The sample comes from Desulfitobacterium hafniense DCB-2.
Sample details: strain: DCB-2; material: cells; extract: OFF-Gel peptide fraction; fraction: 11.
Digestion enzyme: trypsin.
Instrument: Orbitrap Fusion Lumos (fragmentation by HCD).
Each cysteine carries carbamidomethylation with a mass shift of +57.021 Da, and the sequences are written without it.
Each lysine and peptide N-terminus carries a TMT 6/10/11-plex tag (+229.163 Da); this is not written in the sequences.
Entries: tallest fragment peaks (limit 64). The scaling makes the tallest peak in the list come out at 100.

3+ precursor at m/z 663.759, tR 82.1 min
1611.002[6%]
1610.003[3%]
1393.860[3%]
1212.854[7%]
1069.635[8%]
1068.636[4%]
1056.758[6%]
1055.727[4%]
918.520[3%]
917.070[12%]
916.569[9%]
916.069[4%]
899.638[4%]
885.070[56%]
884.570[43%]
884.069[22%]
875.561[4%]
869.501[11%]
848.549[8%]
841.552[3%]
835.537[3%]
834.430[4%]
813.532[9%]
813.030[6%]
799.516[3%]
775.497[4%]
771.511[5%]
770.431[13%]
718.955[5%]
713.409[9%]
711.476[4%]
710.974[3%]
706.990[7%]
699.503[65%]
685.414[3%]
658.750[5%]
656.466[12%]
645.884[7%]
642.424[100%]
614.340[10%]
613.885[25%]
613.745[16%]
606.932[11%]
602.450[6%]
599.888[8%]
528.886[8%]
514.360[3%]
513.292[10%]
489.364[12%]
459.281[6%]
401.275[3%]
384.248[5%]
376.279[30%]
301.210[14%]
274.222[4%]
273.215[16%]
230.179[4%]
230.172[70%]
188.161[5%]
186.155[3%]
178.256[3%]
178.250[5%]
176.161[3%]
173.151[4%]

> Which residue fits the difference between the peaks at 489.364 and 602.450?
Gap 113.086: leucine or isoleucine (L/I), residue mass 113.084.

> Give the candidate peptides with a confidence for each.
AM[+15.9949]ETVGVKPLIK
Probability correct: 0.99
Also possible: nothing close

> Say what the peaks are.
m/z 230.172: tag ion
m/z 273.215: a1
m/z 301.210: b1
m/z 376.279: y1
m/z 384.248: b2-CH4SO
m/z 489.364: y2
m/z 513.292: b3-CH4SO
m/z 514.360: int. GVK
m/z 528.886: y5²⁺
m/z 602.450: y3
m/z 606.932: y7²⁺
m/z 614.340: b4-CH4SO
m/z 642.424: precursor-CH4SO³⁺
m/z 645.884: b8²⁺
m/z 656.466: y8²⁺
m/z 699.503: y4
m/z 706.990: y9²⁺
m/z 713.409: b5-CH4SO
m/z 770.431: b6-CH4SO
m/z 771.511: y10²⁺
m/z 834.430: b6
m/z 869.501: b7-CH4SO
m/z 1056.758: y5
m/z 1212.854: y7